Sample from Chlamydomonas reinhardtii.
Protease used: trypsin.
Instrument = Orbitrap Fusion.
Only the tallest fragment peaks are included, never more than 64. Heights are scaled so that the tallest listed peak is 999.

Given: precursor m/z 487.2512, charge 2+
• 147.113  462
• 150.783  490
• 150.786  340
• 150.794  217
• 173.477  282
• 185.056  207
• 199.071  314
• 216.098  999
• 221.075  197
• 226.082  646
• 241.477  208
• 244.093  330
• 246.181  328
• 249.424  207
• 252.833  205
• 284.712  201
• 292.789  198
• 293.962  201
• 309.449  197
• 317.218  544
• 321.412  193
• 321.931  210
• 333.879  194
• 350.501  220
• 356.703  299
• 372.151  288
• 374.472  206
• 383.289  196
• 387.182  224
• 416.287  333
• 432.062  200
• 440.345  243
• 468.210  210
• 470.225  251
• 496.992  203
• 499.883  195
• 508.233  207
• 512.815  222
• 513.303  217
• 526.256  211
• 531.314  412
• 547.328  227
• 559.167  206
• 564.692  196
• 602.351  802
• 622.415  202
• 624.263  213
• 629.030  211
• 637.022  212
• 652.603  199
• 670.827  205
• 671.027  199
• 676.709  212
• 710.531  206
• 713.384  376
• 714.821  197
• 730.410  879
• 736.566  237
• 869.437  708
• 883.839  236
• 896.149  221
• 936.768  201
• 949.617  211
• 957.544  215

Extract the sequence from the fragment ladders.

For precursor m/z 487.2512 and charge 2+: neutral mass 972.488 Da.

y-ion ladder, read starting at the C-terminus, from H2O plus a proton (19.018):
y1 147.113: +128.095 = K
y2 246.181: +99.068 = V
y3 317.218: +71.037 = A
y4 416.287: +99.069 = V
y5 531.314: +115.027 = D
y6 602.351: +71.037 = A
y7 730.410: +128.059 = Q
Final y -> MH+: 243.09 = possibly D + Q, or E + N, or G + W (order not shown)

Series: b; read from: N-terminus; start: a proton (1.007):
b2 244.093: +243.086 = possibly D + Q, or E + N, or G + W (order not shown)
b3 372.151: +128.058 = Q

Partial sequence: [243.086 Da]QADVAVK.

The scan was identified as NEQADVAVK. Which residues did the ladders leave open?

NE accounts for the 243.086 gap (calc. 243.086).
Peptide mass: 972.488 Da (calculated).

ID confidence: near certain
Assigned peaks:
| m/z | ion |
|---|---|
| 147.113 | y1 |
| 216.098 | a2 |
| 226.082 | b2-18 |
| 244.093 | b2 |
| 246.181 | y2 |
| 317.218 | y3 |
| 356.703 | y7-18^2 |
| 372.151 | b3 |
| 416.287 | y4 |
| 513.303 | y5-18 |
| 531.314 | y5 |
| 602.351 | y6 |
| 713.384 | y7-17 |
| 730.410 | y7 |